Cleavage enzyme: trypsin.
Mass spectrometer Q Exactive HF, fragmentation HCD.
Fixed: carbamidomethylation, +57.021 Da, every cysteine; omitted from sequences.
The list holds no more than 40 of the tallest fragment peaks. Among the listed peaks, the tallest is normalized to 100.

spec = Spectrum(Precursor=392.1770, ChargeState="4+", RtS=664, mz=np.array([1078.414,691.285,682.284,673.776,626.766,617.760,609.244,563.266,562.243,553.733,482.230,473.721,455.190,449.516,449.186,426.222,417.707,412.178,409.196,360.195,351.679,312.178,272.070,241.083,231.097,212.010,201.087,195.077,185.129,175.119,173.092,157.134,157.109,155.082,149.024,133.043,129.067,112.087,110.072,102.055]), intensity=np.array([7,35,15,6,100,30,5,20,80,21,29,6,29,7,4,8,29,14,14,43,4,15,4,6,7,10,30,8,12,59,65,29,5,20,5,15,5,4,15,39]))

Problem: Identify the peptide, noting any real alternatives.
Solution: LAEECEDRHNHR
Probability: 99%
Also possible: n/a

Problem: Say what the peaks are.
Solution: 102.055 = imm E, 110.072 = imm H, 112.087 = imm R-NH3, 133.043 = imm C(cam), 157.109 = y(1)-H2O, 157.134 = a(2), 173.092 = internal-AE-CO, 175.119 = y(1), 185.129 = b(2), 201.087 = internal-AE, 312.178 = y(2), 351.679 = y(5)-NH3 2+, 360.195 = y(5) 2+, 409.196 = y(3)-NH3, 417.707 = y(6) 2+, 426.222 = y(3), 473.721 = y(7)-NH3 2+, 482.230 = y(7) 2+, 553.733 = y(8)-NH3 2+, 562.243 = y(8) 2+, 617.760 = y(9)-H2O 2+, 626.766 = y(9) 2+, 682.284 = y(10)-H2O 2+, 691.285 = y(10) 2+

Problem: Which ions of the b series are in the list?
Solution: b2.

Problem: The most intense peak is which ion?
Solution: The peak at m/z 626.766 belongs to y(9) 2+, i.e. the last 9 residues (ECEDRHNHR), charge 2+.